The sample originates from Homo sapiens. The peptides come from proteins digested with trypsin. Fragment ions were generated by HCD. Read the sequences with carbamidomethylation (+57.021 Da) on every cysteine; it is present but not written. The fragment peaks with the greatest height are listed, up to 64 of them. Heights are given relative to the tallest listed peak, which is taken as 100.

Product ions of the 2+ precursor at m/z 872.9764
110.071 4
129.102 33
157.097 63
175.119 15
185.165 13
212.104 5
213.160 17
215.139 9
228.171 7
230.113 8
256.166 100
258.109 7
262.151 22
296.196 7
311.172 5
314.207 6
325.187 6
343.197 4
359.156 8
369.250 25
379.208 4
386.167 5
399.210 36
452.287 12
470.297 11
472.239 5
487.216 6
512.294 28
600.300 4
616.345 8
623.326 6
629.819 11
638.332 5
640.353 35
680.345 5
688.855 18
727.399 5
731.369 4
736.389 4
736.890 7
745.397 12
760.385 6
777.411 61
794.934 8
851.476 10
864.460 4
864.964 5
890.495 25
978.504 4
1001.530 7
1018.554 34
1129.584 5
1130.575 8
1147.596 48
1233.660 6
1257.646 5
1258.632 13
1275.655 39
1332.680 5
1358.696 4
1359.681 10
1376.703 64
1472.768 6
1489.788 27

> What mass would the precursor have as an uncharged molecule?
M = (m/z − 1.00728) × 2 = 1743.938 Da.

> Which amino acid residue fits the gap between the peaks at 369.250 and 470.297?
The difference is 101.047, which corresponds to threonine (T), residue mass 101.048.

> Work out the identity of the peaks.
175.119: y1+, 262.151: y2+, 399.210: y3+, 512.294: y4+, 640.353: y5+, 777.411: y6+, 890.495: y7+, 1018.554: y8+, 1147.596: y9+, 1275.655: y10+, 638.332: y10++, 1376.703: y11+, 688.855: y11++, 1489.788: y12+, 745.397: y12++, 794.934: y13++, 157.097: b1+, 256.166: b2+, 369.250: b3+, 470.297: b4+, 727.399: b6+, 1233.660: b10+, 623.326: y5-NH3+, 760.385: y6-NH3+, 1001.530: y8-NH3+, 1129.584: y9-H2O+, 1130.575: y9-NH3+, 1257.646: y10-H2O+, 1258.632: y10-NH3+, 629.819: y10-NH3++, 1358.696: y11-H2O+, 1359.681: y11-NH3+, 680.345: y11-NH3++, 1472.768: y12-NH3+, 736.389: y12-H2O++, 736.890: y12-NH3++, 452.287: b4-H2O+, 129.102: a1+, 228.171: a2+, 864.460: p-NH3++, 185.165: internal VL-CO, 212.104: internal TQ-H2O, 213.160: internal VL, 215.139: internal LT, 230.113: internal TQ, 258.109: internal QE, 296.196: internal VLT-H2O, 314.207: internal VLT, 325.187: internal LTQ-H2O, 343.197: internal LTQ, 359.156: internal TQE, 379.208: internal QLH, 386.167: internal QEQ, 472.239: internal LTQE, 487.216: internal TQEQ, 110.071: immonium H, 864.964: p-NH3++ iso1

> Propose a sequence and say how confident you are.
[+43.0058]-LVLTQEQLHQLHSR (0.99)

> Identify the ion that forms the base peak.
The peak at m/z 256.166 is assigned to b2+, which represents the first 2 residues (LV), charge 1+.

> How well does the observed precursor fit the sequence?
The deviation from the calculated m/z of 872.9763 is +0.1 ppm.